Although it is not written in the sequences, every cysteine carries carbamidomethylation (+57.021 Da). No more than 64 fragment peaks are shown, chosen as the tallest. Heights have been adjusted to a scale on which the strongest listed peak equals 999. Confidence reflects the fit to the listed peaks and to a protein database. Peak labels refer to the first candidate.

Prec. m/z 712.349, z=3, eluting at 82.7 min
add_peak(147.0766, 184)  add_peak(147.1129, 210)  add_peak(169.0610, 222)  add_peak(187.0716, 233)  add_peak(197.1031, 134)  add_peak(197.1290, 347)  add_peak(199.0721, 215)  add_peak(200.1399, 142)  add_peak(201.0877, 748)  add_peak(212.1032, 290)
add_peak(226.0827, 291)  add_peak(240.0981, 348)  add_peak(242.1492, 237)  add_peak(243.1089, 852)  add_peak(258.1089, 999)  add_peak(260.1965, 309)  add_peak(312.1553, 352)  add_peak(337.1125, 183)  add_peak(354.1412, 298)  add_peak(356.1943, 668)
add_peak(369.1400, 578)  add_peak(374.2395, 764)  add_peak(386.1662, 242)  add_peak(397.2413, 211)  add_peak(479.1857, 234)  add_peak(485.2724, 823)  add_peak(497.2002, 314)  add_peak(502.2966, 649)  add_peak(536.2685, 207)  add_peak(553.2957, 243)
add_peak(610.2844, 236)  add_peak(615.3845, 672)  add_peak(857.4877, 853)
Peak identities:
y1 +K	147.1129
y2 +L	260.1965
y3 +N	374.2395
y4 +Q	502.2966
y5 +L	615.3845
y7 +NQ	857.4877
b2 +EG	187.0716
b3 +A	258.1089
y4-17	485.2724
b2-18	169.0610
b3-18	240.0981
b4-18	369.1400
b5-18	497.2002
b6-18	610.2844
int. AE	201.0877
int. QI	242.1492
int. QN	243.1089
int. IQN	356.1943
int. GAEQ	386.1662
Assignment: EGAEQIIS[Phospho]EIQNQLQNLK (prob. 0.90)
Elemental formula: C87H148N25O35P | Monoisotopic mass: 2134.0307 Da | Intensity explained: 75% | Bond coverage: 8 of 17 | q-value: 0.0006 | Source protein: Transition state regulatory protein AbrB (abrB, P08874) | Neutral mass: 2134.025 Da

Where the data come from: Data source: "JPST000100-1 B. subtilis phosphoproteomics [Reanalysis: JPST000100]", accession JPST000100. The analysed material came from Bacillus subtilis. The enzyme used for digestion was trypsin. Note that the instrument was TripleTOF 5600.